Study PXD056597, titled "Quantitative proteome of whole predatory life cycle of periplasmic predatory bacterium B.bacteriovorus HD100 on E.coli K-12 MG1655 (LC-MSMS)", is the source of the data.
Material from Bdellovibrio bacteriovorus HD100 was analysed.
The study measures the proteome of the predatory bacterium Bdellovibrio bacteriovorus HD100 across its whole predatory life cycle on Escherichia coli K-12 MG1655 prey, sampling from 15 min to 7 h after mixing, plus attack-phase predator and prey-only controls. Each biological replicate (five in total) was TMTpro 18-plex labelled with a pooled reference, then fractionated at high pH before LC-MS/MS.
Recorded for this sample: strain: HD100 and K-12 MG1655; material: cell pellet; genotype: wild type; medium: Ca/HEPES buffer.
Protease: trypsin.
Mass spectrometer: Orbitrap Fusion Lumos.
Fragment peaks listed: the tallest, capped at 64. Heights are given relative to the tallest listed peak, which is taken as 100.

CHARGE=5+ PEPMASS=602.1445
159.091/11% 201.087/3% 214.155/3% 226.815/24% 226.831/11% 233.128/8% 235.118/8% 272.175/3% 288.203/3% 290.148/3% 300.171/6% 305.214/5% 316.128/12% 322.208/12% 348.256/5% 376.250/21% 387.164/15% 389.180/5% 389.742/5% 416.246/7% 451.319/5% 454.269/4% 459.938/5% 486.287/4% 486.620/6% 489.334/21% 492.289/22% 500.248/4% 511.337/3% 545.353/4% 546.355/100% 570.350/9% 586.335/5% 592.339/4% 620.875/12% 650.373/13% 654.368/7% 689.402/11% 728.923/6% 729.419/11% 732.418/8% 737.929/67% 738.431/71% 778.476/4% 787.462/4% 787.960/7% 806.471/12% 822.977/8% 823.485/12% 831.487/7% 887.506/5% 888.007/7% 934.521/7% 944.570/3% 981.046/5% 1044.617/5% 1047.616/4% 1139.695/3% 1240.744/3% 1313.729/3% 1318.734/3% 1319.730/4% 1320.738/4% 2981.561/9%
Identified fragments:
mz,ion
288.20,y2+
650.37,y5+
1139.70,y7+
570.35,y7++
1240.74,y8+
620.88,y8++
689.40,y9++
459.94,y9+++
737.93,y10++
492.29,y10+++
787.46,y11++
822.98,y12++
887.51,y13++
376.25,b1+
489.33,b2+
546.36,b3+
806.47,b5+
934.52,b6+
1047.62,b7+
728.92,y10-H2O++
729.42,y10-NH3++
348.26,a1+
778.48,a5+
201.09,internal EA
235.12,internal PH
272.18,internal LW-CO
300.17,internal LW
316.13,internal WE
387.16,internal WEA
389.18,internal PYQ
500.25,internal LWEA
159.09,imm(W)
305.21,tag ion
738.43,y10++ 13C
787.96,y11++ 13C
823.49,y12++ 13C
888.01,y13++ 13C
Sequences that fit:
1. (+304.21)-ALGPYQLWEAVPHTGK(+304.21)PHQIR (confidence 0.99)
Calculated mass: 3005.6849 Da
Precursor error: +0.4 ppm
Matched intensity: 76%
Cleavages seen: 15 of 20
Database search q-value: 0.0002
Protein: Methyltransferase (Bd1206, Q6MNN8)
Position in protein: 132-152
Taxon: Bdellovibrio bacteriovorus
Neutral mass: 3005.686 Da
Order taken from the database: P4-Y5, G15-K16, P17-Q19, I20-R21